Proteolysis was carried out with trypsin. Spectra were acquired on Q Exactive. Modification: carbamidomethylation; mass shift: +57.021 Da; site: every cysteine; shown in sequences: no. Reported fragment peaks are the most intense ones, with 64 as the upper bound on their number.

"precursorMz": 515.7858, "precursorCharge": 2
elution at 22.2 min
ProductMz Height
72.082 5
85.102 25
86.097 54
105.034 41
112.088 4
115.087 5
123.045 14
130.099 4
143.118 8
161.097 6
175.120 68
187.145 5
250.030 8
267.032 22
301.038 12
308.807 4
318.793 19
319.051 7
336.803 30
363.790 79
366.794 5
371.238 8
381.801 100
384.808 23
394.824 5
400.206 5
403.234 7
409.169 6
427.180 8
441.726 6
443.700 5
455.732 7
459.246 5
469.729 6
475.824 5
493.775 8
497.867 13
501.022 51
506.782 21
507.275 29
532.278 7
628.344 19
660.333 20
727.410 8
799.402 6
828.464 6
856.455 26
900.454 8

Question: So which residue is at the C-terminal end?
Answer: Arginine (R).

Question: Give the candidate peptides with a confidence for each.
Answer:
* ITRQEVER 99%

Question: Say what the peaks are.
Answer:
  175.120 y1
  403.234 y3
  532.278 y4
  660.333 y5
  459.246 y7^2+
  371.238 b3
  628.344 b5
  727.410 b6
  856.455 b7
  799.402 y6-NH3
  400.206 y6-NH3^2+
  900.454 y7-NH3
  187.145 a2
  828.464 a7
  506.782 parent-H2O^2+
  507.275 parent-NH3^2+
  72.082 Imm-V
  86.097 Imm-L/I
  112.088 Imm-R-NH3

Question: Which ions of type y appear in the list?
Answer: y1, y3, y4, y5 and y7.